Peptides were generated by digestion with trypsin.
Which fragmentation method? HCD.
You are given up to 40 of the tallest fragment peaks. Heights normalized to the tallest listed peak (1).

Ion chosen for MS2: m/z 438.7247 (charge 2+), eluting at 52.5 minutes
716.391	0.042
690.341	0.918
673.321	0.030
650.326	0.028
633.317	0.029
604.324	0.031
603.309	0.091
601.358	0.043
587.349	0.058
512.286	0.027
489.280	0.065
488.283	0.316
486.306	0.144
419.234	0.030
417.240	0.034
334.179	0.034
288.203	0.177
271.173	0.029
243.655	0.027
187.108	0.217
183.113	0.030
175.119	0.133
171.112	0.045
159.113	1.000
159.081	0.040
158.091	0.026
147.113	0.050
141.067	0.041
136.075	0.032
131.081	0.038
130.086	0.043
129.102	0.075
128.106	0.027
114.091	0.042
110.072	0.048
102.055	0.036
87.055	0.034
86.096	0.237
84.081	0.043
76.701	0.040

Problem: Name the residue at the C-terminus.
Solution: Arginine (R).

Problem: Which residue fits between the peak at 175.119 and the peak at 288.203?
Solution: Taking the difference yields 113.084, in agreement with leucine or isoleucine (L/I), residue mass 113.084.

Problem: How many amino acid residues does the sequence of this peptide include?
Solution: The peptide is 8 residues long.

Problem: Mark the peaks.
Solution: 175.12 y1 +R, 288.20 y2 +L, 488.28 y4 +AE, 603.31 y5 +D, 690.34 y6 +S, 187.11 b2 +SV, 158.09 y1-NH3, 271.17 y2-NH3, 673.32 y6-NH3, 159.11 a2, 86.10 Imm-L/I, 102.06 Imm-E

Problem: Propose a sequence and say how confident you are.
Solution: SVSDAELR
Chance of being right: 0.99
Close rivals: -

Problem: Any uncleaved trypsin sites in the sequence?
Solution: No site was missed.

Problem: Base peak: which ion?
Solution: The annotation at m/z 159.113 is a2, which stands for the first 2 residues (SV), charge 1+, minus CO.

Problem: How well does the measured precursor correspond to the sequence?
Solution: The calculated m/z equals 438.7247; accordingly, the error equals 0.0 ppm.